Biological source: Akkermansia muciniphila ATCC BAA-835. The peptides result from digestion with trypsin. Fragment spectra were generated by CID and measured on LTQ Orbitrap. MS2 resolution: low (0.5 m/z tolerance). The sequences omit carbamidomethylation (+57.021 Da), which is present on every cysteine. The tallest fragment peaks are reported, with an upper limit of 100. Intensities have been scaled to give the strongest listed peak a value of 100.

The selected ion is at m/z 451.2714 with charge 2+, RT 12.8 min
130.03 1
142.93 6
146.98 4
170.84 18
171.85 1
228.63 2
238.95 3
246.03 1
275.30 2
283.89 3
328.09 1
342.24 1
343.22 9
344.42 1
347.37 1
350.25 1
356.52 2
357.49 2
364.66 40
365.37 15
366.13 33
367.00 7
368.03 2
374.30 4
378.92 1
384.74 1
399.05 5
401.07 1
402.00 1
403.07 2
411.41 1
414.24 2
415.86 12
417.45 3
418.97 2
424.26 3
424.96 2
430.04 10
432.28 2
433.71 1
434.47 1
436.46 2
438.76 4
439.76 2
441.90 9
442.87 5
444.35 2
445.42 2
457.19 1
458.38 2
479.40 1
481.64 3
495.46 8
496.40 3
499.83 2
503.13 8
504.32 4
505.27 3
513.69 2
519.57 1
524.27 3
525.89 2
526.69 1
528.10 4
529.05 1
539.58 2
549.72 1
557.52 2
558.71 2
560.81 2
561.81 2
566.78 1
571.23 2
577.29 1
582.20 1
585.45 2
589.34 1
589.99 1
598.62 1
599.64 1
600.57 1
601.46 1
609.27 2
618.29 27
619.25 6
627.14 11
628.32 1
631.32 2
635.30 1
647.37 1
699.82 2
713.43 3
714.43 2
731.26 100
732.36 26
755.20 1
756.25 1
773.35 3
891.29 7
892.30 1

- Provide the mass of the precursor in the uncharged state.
  Taking the proton mass 1.00728 off the m/z and then multiplying by 2 gives 900.528 Da.

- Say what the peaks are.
  146.98 = y1; 503.13 = y4; 618.29 = y5; 731.26 = y6; 366.13 = y6(2+); 415.86 = y7(2+); 170.84 = b2; 399.05 = b4; 528.10 = b5; 627.14 = b6; 142.93 = a2; 441.90 = precursor-H2O(2+); 529.05 = b5 iso1; 619.25 = y5 iso1; 628.32 = b6 iso1; 732.36 = y6 iso1

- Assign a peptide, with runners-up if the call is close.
  AVIDEVKK
Confidence: 99%
Could also be: none